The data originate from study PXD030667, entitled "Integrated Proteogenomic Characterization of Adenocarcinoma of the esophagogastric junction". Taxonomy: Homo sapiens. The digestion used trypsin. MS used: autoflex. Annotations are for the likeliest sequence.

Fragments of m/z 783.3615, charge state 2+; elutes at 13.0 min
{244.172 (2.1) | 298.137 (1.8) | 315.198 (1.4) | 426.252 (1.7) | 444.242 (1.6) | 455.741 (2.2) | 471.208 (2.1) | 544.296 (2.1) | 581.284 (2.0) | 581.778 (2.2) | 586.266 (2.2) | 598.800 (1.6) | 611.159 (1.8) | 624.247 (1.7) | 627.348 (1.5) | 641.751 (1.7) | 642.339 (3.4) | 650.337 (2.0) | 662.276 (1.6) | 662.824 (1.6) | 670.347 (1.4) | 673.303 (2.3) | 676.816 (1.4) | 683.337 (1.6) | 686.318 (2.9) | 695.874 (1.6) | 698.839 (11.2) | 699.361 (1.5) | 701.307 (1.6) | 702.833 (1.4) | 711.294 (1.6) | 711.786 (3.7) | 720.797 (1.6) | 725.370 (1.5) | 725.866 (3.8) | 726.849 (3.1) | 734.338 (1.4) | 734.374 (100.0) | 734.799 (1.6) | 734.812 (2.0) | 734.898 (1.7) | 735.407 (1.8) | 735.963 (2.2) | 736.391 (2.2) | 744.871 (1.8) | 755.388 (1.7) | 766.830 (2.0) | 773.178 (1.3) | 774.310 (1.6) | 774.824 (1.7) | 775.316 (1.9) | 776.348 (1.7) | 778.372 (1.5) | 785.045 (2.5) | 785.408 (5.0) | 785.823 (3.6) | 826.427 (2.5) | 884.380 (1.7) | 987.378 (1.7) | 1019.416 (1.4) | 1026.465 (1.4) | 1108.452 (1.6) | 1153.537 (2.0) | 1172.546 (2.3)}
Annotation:
* 315.198 = y_3+
* 627.348 = y_7+
* 650.337 = y_13++
* 683.337 = b_6-H3PO4+
* 701.307 = b_14-H2O++
* 734.374 = precursor-H3PO4++
* 785.408 = y_9+
* 1026.465 = y_11-NH3+
* 1153.537 = b_12-H3PO4+
Putative IDs:
1) VS(+79.97)KQEEASGGPTAPK: 90%
PTMs: phosphorylation on S2
Chemical formula: C62H105N18O27P
Monoisotopic mass: 1564.7134 Da
Bond coverage: 4 of 14
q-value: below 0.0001
Measured neutral mass: 1564.708 Da